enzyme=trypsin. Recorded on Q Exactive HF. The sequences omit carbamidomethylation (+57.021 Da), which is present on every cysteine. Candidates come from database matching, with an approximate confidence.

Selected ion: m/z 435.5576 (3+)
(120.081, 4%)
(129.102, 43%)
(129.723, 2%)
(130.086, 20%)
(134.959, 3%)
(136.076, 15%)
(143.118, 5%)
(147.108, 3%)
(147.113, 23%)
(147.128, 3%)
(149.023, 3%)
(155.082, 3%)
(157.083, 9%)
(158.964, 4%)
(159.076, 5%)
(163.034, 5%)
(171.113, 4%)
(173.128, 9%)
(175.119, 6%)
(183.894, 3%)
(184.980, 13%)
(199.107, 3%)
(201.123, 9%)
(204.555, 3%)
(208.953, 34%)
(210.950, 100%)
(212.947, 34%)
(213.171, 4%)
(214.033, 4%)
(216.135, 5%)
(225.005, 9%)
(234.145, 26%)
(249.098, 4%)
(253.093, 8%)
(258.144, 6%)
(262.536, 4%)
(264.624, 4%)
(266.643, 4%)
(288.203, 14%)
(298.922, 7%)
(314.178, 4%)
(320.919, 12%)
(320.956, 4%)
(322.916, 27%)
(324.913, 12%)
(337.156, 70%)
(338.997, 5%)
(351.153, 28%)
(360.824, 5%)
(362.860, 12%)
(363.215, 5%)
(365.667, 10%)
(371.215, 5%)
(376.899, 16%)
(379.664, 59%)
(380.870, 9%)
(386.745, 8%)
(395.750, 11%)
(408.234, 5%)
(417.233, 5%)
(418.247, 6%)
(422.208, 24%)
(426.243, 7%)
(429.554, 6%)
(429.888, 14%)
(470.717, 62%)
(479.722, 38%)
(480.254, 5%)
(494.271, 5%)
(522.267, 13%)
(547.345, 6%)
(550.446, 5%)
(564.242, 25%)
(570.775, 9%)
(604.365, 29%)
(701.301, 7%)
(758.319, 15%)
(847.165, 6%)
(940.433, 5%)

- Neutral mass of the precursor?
  Evaluating 3 × (m/z − 1.00728) gives 1303.651 Da.

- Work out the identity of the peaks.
  147.113 y(1); 234.145 y(2); 547.345 y(5); 604.365 y(6); 371.215 y(7) 2+; 564.242 b(4); 701.301 b(5); 351.153 b(5) 2+; 758.319 b(6); 379.664 b(6) 2+; 479.722 b(8) 2+; 129.102 y(1)-H2O; 130.086 y(1)-NH3; 216.135 y(2)-H2O; 417.233 y(4)-NH3; 940.433 b(8)-H2O; 470.717 b(8)-H2O 2+; 570.775 b(10)-H2O 2+; 429.554 precursor-H2O 3+; 258.144 internal-GIS; 136.076 Imm-Y

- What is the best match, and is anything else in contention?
  YRDEHGISISK, very high, 99%

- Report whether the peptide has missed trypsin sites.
  1: after R2.

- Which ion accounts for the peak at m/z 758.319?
  That's b(6) at m/z 758.319, in other words the first 6 residues (YRDEHG), charge 1+.